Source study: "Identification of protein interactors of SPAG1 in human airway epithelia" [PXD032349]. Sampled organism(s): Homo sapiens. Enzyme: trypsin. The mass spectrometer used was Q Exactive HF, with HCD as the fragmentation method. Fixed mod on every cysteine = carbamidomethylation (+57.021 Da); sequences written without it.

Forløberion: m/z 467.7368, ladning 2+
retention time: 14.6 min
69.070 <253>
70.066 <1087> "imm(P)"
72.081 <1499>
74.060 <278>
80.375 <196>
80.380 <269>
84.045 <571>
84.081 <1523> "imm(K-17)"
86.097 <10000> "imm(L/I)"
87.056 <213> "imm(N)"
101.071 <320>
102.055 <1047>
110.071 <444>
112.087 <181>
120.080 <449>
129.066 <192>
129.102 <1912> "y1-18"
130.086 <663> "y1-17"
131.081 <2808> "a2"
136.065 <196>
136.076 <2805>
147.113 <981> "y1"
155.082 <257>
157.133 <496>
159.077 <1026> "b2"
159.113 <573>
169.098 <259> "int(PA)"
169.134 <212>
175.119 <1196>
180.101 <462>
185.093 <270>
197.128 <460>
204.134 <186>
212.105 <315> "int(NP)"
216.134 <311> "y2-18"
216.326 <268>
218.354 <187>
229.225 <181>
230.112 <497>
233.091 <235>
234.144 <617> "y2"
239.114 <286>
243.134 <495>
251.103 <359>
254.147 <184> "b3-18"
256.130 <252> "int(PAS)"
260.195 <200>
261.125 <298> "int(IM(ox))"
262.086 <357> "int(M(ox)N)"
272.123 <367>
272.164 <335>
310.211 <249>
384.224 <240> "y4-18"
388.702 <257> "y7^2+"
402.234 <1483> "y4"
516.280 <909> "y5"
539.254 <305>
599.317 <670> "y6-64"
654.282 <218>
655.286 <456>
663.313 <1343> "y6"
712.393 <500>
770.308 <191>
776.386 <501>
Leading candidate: SAIM(ox)NPASK
Conf.: 0.99
Chemical formula: C38H67N11O14S | Explained intensity: 60% | Bonds covered: 6 of 8 | Precursor neutral mass: 933.459 Da | Peptide ends: one end was not made by the enzyme | Residues the ladder does not order: S1-A2, P6-A7